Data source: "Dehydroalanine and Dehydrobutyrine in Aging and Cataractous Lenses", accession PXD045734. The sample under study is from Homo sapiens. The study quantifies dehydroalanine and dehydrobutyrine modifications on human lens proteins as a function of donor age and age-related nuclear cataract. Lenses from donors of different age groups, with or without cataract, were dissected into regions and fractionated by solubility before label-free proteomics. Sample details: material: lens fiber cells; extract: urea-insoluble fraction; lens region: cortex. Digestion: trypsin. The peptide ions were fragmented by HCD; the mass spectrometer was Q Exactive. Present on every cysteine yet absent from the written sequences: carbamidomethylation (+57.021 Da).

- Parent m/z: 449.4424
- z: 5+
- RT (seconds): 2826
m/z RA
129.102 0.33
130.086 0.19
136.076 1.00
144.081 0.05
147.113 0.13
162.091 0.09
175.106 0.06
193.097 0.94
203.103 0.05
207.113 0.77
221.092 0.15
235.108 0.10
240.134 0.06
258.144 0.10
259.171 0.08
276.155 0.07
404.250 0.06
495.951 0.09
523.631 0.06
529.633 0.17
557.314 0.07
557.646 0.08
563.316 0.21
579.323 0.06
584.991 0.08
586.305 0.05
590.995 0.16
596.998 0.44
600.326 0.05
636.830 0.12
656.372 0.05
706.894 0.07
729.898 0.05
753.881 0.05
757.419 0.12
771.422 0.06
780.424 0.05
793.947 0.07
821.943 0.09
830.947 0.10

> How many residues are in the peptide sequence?
It contains 19 residues.

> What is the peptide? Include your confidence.
GYSFTTTAEREIVRDIKEK
Probability correct: 0.99
Competing matches: nothing close

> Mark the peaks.
147.113 y1, 276.155 y2, 404.250 y3, 259.171 y4++, 495.951 y12+++, 793.947 y13++, 529.633 y13+++, 563.316 y14+++, 596.998 y15+++, 221.092 b2, 129.102 y1-H2O, 130.086 y1-NH3, 258.144 y2-H2O, 193.097 a2, 175.106 int TT-CO, 203.103 int TT, 207.113 int SF-CO, 235.108 int SF, 136.076 immonium Y